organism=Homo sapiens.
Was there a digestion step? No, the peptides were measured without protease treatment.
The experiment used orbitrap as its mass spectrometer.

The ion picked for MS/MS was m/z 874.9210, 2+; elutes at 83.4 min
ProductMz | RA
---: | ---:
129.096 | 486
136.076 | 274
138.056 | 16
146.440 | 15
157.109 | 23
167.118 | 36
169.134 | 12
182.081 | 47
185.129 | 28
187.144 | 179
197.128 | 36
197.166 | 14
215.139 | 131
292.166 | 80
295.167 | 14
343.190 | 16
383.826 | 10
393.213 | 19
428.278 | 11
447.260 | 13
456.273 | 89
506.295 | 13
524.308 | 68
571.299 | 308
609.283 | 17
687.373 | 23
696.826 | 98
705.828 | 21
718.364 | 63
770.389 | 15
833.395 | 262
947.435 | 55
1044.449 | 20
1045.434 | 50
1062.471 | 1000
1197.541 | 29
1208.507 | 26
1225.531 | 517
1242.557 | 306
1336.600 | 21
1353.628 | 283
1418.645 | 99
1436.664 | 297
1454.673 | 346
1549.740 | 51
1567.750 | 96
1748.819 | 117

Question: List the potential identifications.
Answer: RWIDFDNDYKTLY, 99%

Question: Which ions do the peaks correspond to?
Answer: Y immonium = 136.08, y1 = 182.08, int TL-CO = 187.14, int TL-H2O = 197.13, int TL = 215.14, int YK = 292.17, y2 = 295.17, b2 = 343.19, int YKT = 393.21, a3 = 428.28, b3 = 456.27, y4-H2O = 506.30, y4 = 524.31, b4 = 571.30, y5 = 687.37, b5 = 718.36, b6 = 833.40, b7 = 947.44, b8-H2O = 1044.45, b8-NH3 = 1045.43, b8 = 1062.47, a9 = 1197.54, b9-NH3 = 1208.51, b9 = 1225.53, b10-NH3 = 1336.60, b10 = 1353.63, b11-H2O = 1436.66, b11 = 1454.67, b12-H2O = 1549.74, b12 = 1567.75

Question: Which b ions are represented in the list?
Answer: b2, b3, b4, b5, b6, b7, b8, b9, b10, b11 and b12.

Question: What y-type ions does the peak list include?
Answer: y1, y2, y4 and y5.

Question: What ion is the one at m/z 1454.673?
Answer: m/z: 1454.673 | Ion: b11 | Description: the first 11 residues (RWIDFDNDYKT), charge 1+

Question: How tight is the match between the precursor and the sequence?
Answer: By calculation the m/z is 874.9176, which means an error of +3.9 ppm.